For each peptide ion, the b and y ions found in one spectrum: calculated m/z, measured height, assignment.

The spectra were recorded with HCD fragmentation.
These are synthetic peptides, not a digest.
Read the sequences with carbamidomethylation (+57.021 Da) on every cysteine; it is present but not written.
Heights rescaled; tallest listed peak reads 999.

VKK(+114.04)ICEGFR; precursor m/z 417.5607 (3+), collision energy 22
175.12	70	y1
228.17	100	b2
235.66	30	b3++
292.20	160	b4++
322.19	100	y2
334.64	519	y5++
372.22	280	b5++
379.21	719	y3
391.19	70	y6++
436.74	160	b6++
470.31	170	b3
508.25	899	y4
512.26	380	y7++
576.30	939	y8++
583.39	250	b4
668.28	999	y5
743.42	40	b5
781.37	90	y6

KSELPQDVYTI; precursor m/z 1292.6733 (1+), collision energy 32
216.13	50	b2
233.15	20	y2
345.18	70	b3
396.21	30	y3
458.26	420	b4
555.31	80	b5
610.31	20	y5
683.37	250	b6
738.37	40	y6
798.40	729	b7
835.42	999	y7
897.47	699	b8
948.50	100	y8
1060.53	360	b9
1161.58	190	b10

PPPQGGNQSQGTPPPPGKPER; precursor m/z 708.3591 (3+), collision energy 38
175.12	140	y1
195.11	220	b2
342.20	340	y6++
390.72	749	y7++
401.21	150	y3
420.22	210	b4
439.25	569	y8++
477.25	40	b5
487.77	270	y9++
529.31	40	y4
534.27	70	b6
586.33	120	y5
648.31	130	b7
683.38	579	y6
776.37	170	b8
780.44	909	y7
863.40	100	b9
877.49	849	y8
974.54	999	y9
991.46	60	b10
1048.48	50	b11
1075.59	30	y10
1149.53	70	b12

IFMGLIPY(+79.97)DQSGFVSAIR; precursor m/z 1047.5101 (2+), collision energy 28
175.12	30	y1
261.16	80	b2
288.20	10	y2
359.24	20	y3
392.20	10	b3
446.27	50	y4
449.22	240	b4
545.34	30	y5
562.31	320	b5
675.39	70	b6
692.41	10	y6
710.32	310	y12++
749.43	30	y7
766.86	90	y13++
836.46	30	y8
964.52	80	y9
1079.55	30	y10
1402.61	40	b12
1419.63	999	y12
1532.71	120	y13
1702.82	20	y15

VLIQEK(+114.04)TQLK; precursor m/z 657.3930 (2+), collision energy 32
147.11	330	y1
213.16	899	b2
260.20	150	y2
326.24	130	b3
489.30	260	y4
494.77	140	y7++
551.32	370	y8++
607.86	80	y9++
731.44	300	y5
860.48	839	y6
988.54	999	y7
1101.63	729	y8

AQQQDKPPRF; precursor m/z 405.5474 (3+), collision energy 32
166.09	40	y1
200.10	80	b2
258.65	70	y4++
322.19	50	y2
322.70	30	y5++
380.21	10	y6++
419.24	220	y3
444.24	20	y7++
516.29	999	y4
572.30	20	y9++
644.39	210	y5
759.41	120	y6
887.47	60	y7

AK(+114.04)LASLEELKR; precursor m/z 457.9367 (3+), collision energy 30
175.12	170	y1
208.65	60	y3++
273.17	30	y4++
303.21	130	y2
314.18	100	b2
337.70	80	y5++
394.24	140	y6++
416.30	200	y3
427.27	90	b3
437.75	390	y7++
473.27	649	y8++
498.30	50	b4
529.81	999	y9++
545.34	440	y4
585.34	150	b5
650.88	90	y10++
674.38	639	y5
698.42	80	b6
787.47	150	y6
827.46	20	b7
874.50	480	y7
945.54	250	y8
956.50	20	b8
1058.62	70	y9

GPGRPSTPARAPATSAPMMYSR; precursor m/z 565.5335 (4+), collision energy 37
155.08	130	b2
175.12	280	y1
262.15	70	y2
350.19	70	b11+++
368.20	250	b4
392.68	320	y6++
425.21	320	y3
489.27	90	b10++
524.79	110	b11++
556.25	889	y4
608.83	200	b13++
653.34	100	b7
659.35	150	b14++
687.30	759	y5
702.35	310	y20+++
702.87	440	b15++
738.39	500	b16++
755.37	70	y14++
784.35	999	y6
803.90	250	y15++
852.44	80	b18++
855.39	80	y7
946.46	60	y18++
999.49	60	b20++

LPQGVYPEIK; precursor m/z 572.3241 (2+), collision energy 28
147.11	70	y1
211.14	70	b2
260.20	180	y2
339.20	20	b3
396.22	20	b4
486.29	120	y4
495.29	30	b5
515.78	999	y9++
649.36	80	y5
658.36	30	b6
748.42	20	y6
805.45	220	y7
884.45	100	b8
933.50	130	y8
997.54	20	b9
1030.56	40	y9

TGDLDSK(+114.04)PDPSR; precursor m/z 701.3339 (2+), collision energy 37
159.08	70	b2
175.12	90	y1
262.15	10	y2
274.10	380	b3
359.20	999	y3
387.19	20	b4
407.21	10	y6++
474.23	30	y4
502.21	50	b5
571.28	400	y5
813.42	70	y6
900.45	190	y7
1015.48	190	y8
1128.56	40	y9
1243.59	20	y10